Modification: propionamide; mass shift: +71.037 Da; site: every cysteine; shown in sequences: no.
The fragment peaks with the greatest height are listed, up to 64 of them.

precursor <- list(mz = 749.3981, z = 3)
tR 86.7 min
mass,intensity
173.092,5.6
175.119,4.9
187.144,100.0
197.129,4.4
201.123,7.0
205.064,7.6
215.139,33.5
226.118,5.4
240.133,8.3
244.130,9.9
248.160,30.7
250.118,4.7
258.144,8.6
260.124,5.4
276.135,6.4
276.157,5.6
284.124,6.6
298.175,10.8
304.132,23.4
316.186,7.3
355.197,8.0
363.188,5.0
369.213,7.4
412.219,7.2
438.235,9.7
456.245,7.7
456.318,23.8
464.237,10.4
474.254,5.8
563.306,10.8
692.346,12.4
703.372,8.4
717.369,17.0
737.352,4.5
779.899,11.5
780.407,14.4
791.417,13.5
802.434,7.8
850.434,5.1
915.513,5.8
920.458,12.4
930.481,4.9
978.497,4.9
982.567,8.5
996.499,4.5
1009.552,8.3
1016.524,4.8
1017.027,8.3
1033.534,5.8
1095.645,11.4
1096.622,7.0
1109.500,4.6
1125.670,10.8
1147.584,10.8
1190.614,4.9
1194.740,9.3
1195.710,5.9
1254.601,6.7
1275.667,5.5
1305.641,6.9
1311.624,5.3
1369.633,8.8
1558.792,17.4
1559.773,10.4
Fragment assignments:
* 187.144 = a2
* 215.139 = b2
* 248.160 = y2
* 1558.792 = y14
* 780.407 = y14(2+) M+1
* 791.417 = y7
* 920.458 = y8
* 692.346 = y6
* 779.899 = y14(2+)
* 1147.584 = y10
* 563.306 = y5
* 298.175 = internal TLT-18
* 464.237 = y4
* 244.130 = internal DK
* 1017.027 = y19(2+) M+1
* 355.197 = b4-18
* 456.245 = b5-18
* 316.186 = internal TLT
* 412.219 = internal PADK
* 201.123 = internal LS
* 284.124 = internal PAD
* 474.254 = b5
* 1033.534 = y9
* 173.092 = y3-18(2+)
* 1275.667 = y11
* 260.124 = internal SAT
* 363.188 = y3
* 1016.524 = y19(2+)
* 197.129 = b2-18
Proposed peptide: TLSATLTPADKNLEVEVTDTK (very strong)
Modifications: none
Chemical formula: C96H164N24O37
Calculated monoisotopic mass: 2245.1689 Da
Intensity explained: 58%
Neutral mass: 2245.172 Da

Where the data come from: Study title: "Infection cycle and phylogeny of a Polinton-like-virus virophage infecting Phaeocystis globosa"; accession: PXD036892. Sample conditions: method: Q Exactive HF. Digestion was done with trypsin. Acquired with HCD fragmentation.